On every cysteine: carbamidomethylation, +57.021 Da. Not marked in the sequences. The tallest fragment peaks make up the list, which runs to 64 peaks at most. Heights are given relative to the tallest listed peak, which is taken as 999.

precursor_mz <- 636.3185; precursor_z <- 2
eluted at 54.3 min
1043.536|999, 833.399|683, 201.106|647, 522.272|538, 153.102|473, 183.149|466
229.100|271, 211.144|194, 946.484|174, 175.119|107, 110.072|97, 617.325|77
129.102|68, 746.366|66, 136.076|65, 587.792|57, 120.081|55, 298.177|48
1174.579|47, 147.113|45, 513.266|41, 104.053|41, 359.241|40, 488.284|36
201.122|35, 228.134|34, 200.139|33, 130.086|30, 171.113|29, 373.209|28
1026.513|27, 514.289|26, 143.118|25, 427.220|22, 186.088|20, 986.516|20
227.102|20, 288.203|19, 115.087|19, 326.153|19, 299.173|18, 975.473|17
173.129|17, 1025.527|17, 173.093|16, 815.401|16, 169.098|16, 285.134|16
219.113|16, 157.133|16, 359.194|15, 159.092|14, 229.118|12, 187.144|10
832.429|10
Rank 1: PMPISEEEALR
Probability: 99%
PTMs: none
Calculated monoisotopic mass: 1270.6227 Da
Error: -0.2 ppm
Backbone bonds with an ion: 10 of 10
Neutral mass: 1270.622 Da
Residues the ladder does not order: none
Annotated peaks:
- imm M, 104.053
- internal IS-CO, 173.129
- y1, 175.119
- internal PI-CO, 183.149
- a2, 201.106
- internal IS, 201.122
- internal PI, 211.144
- b2, 229.100
- y2, 288.203
- internal PIS, 298.177
- b3, 326.153
- y3, 359.241
- internal PISE, 427.220
- y4, 488.284
- y9-H2O²⁺, 513.266
- y9²⁺, 522.272
- y10²⁺, 587.792
- y5, 617.325
- y6, 746.366
- y7, 833.399
- y8, 946.484
- y9-H2O, 1025.527
- y9-NH3, 1026.513
- y9, 1043.536
- y10, 1174.579

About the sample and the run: The sample material stems from Methylocystis hydrogenophila. Cell pellets lysed by sonication in 2% sodium deoxycholate with TCEP at 95 °C, alkylated with iodoacetamide, digested with LysC and trypsin, SDC removed with TFA, C18 desalted; label-free LC-MS/MS on Q Exactive. Proteins were digested with trypsin. The instrument in this experiment was Q Exactive.